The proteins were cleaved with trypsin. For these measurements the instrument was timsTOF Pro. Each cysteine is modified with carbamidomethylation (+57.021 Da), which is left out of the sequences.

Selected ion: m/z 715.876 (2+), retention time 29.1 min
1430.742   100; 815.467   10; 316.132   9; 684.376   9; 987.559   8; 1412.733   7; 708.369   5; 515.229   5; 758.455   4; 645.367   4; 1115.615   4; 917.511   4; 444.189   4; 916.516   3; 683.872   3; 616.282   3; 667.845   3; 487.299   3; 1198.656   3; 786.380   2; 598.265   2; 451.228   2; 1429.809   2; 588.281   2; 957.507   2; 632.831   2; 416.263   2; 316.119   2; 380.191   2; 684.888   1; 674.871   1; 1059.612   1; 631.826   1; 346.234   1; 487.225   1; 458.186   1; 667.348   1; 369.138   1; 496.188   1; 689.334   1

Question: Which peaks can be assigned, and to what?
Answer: precursor (1430.742); y9 (815.467); b3 (316.132); y11 (987.559); b6 (515.229); y8 (758.455); y7 (645.367); y13 (1115.615); y10 iso1 (917.511); b5 (444.189); y10 (916.516); precursor-CH4SO++ (683.872); b7 (616.282); y5 (487.299); y14-CH4SO (1198.656); b9 (786.380); b7-H2O (598.265); b6-CH4SO (451.228); a7 (588.281); y4 (416.263); b5-CH4SO (380.191); y14++ (631.826); y15++ (667.348)

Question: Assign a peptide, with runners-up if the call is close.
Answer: {"PAM(+15.99)GAATGLSAAALGR": "firm, 99%"}

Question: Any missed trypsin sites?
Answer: Missed sites: 0.

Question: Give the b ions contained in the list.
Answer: b3, b5, b6, b7 and b9.

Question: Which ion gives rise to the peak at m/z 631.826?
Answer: m/z 631.826 represents y14++, namely the last 14 residues (MGAATGLSAAALGR), charge 2+.